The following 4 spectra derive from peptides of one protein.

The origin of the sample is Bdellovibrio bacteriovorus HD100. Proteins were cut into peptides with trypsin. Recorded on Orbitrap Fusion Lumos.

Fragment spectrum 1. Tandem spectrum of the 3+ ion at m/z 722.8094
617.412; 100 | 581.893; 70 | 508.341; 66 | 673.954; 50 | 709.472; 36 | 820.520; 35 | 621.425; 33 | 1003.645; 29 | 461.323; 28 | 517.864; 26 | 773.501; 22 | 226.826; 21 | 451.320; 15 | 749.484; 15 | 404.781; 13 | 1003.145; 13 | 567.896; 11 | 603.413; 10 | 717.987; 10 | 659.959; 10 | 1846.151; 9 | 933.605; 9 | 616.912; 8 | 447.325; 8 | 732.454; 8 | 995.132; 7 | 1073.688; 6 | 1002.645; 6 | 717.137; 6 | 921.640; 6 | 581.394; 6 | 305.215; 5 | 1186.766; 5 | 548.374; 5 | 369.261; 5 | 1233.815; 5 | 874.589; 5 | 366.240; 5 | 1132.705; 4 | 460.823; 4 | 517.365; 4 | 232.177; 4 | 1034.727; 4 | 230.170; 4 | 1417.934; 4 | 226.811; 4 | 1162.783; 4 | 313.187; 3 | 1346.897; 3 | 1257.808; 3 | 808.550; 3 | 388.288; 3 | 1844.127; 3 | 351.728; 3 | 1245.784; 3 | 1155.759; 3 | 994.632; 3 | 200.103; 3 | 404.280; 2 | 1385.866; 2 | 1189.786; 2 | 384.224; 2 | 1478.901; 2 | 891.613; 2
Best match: [TMTpro]-K[TMTpro]AILQAIAQIGK[TMTpro]
Certainty: very strong, 99%
Runners-up: none close
Peak annotations:
451.320 → y1
508.341 → y2
621.425 → y3
749.484 → y4
820.520 → y5
933.605 → y6
1132.705 → y8
1245.784 → y9
369.261 → b1^2+
808.550 → b2
404.781 → b2^2+
921.640 → b3
461.323 → b3^2+
1034.727 → b4
517.864 → b4^2+
1162.783 → b5
581.893 → b5^2+
1233.815 → b6
617.412 → b6^2+
1346.897 → b7
673.954 → b7^2+
1417.934 → b8
709.472 → b8^2+
773.501 → b9^2+
603.413 → y3-H2O
732.454 → y4-NH3
717.137 → prec-NH3^3+
200.103 → internal QA
313.187 → internal LQA
384.224 → internal QAIA
305.215 → whole tag

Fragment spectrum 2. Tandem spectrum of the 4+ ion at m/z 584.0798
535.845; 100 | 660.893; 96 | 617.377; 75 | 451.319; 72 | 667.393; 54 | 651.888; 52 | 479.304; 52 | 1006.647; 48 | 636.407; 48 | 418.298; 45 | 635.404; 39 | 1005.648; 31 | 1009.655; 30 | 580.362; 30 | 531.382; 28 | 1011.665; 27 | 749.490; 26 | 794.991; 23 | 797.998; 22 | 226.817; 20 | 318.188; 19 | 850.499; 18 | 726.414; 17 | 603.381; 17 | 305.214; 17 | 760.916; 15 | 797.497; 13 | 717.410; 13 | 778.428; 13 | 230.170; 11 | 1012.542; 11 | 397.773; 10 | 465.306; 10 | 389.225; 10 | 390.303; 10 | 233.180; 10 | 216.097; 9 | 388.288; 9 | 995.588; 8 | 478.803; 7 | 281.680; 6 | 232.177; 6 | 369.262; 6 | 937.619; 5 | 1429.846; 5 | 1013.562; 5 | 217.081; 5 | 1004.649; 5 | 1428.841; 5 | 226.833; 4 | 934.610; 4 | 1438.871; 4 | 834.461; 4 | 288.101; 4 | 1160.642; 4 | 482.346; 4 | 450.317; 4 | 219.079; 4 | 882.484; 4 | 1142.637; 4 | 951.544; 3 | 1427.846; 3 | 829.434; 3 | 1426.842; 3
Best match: [TMTpro]-K[TMTpro]GYLYSMSQSEK[TMTpro]
Certainty: very strong, 99%
Runners-up: none close
Peak annotations:
451.319 → y1
580.362 → y2
667.393 → y3
882.484 → y5
369.262 → b1^2+
397.773 → b2^2+
479.304 → b3^2+
535.845 → b4^2+
617.377 → b5^2+
660.893 → b6^2+
726.414 → b7^2+
281.680 → y2-H2O^2+
778.428 → y4-NH3
389.225 → y4-H2O^2+
651.888 → b6-H2O^2+
717.410 → b7-H2O^2+
216.097 → internal SQ
217.081 → internal SE
219.079 → internal SM
305.214 → whole tag

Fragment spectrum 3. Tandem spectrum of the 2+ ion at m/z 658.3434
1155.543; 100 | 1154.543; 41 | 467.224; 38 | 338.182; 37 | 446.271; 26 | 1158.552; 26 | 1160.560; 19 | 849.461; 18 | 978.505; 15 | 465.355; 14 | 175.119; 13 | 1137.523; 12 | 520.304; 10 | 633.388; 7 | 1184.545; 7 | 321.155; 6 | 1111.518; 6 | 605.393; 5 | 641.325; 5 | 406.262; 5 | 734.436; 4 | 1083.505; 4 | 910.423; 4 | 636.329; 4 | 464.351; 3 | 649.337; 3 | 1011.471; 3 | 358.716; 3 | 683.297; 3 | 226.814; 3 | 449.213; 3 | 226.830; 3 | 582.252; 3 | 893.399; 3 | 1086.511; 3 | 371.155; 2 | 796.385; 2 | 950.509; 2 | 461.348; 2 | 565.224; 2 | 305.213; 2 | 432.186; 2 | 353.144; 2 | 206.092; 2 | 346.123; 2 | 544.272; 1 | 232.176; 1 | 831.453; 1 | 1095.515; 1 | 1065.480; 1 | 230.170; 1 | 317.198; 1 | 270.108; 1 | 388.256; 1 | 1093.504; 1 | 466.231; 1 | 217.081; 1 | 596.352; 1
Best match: [TMTpro]-TNITDEYR
Certainty: very strong, 99%
Runners-up: none close
Peak annotations:
175.119 → y1
338.182 → y2
467.224 → y3
582.252 → y4
683.297 → y5
796.385 → y6
910.423 → y7
406.262 → b1
520.304 → b2
633.388 → b3
734.436 → b4
849.461 → b5
978.505 → b6
321.155 → y2-NH3
449.213 → y3-H2O
565.224 → y4-NH3
893.399 → y7-NH3
831.453 → b5-H2O
605.393 → a3
950.509 → a6
649.337 → prec-H2O^2+
346.123 → internal TDE
305.213 → whole tag

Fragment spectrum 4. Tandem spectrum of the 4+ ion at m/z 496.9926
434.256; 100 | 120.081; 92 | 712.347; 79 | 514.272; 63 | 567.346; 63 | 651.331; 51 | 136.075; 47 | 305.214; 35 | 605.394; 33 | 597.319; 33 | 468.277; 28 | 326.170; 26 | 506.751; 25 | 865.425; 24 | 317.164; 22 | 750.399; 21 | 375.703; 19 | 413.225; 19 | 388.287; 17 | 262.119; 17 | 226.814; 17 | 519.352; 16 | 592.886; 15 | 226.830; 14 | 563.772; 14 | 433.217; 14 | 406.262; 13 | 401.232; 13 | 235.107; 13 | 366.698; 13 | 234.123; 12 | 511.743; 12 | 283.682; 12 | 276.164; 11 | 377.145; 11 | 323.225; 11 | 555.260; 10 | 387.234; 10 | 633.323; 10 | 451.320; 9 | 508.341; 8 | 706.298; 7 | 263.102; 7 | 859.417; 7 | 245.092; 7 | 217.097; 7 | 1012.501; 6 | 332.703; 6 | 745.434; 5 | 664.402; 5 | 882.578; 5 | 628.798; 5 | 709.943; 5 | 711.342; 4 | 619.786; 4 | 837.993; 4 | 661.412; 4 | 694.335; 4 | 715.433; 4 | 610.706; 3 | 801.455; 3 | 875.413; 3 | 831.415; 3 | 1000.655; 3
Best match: [TMTpro]-EYDFNFDVHTHTR
Certainty: very strong, 99%
Runners-up: none close
Peak annotations:
276.164 → y2
413.225 → y3
514.272 → y4
651.331 → y5
326.170 → y5^2+
750.399 → y6
375.703 → y6^2+
865.425 → y7
433.217 → y7^2+
1012.501 → y8
506.751 → y8^2+
563.772 → y9^2+
434.256 → b1
597.319 → b2
712.347 → b3
859.417 → b4
633.323 → y5-H2O
317.164 → y5-H2O^2+
366.698 → y6-H2O^2+
555.260 → y9-NH3^2+
628.798 → y10-NH3^2+
694.335 → b3-H2O
406.262 → a1
831.415 → a4
234.123 → internal FN-CO
235.107 → internal DF-CO
262.119 → internal FN
263.102 → internal DF
377.145 → internal DFN
120.081 → F immonium
136.075 → Y immonium
305.214 → whole tag

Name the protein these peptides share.
Poxvirus G6 (Bd3605, Q6MHE4).

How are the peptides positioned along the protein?
KGYLYSMSQSEK (304-315), TNITDEYR (411-418), KAILQAIAQIGK (420-431), EYDFNFDVHTHTR (432-444).

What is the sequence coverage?
Residues covered: 45; residues in the protein: 527; coverage: 9%.